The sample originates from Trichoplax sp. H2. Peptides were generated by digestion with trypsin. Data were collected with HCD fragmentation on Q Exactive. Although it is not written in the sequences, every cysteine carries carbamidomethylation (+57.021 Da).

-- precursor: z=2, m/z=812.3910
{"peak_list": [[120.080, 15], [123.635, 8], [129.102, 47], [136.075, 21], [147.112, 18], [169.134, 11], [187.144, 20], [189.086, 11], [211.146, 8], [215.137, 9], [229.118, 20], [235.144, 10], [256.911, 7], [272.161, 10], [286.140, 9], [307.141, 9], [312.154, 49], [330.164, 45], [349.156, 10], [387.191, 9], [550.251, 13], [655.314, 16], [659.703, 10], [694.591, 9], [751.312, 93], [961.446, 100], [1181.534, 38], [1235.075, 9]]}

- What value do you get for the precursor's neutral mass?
  1622.767 Da, the result of (m/z minus 1.00728) times 2.

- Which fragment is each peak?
  147.112 y1 +K
307.141 y2 +C
751.312 y6
961.446 y8 +PL
1181.534 y10 +GY
229.118 b2 +ID
330.164 b3 +T
129.102 y1-18
312.154 b3-18
187.144 int TI-28
215.137 int TI
272.161 int TIG
655.314 int PLPSME
136.075 Y immonium

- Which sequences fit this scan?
  IDTIGYPLPSMECK
Match probability: 0.99
Lower-ranked matches: none close

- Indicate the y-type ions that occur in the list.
  y1, y2, y6, y8 and y10.

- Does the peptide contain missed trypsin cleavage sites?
  No missed sites.

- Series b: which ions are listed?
  b2 and b3.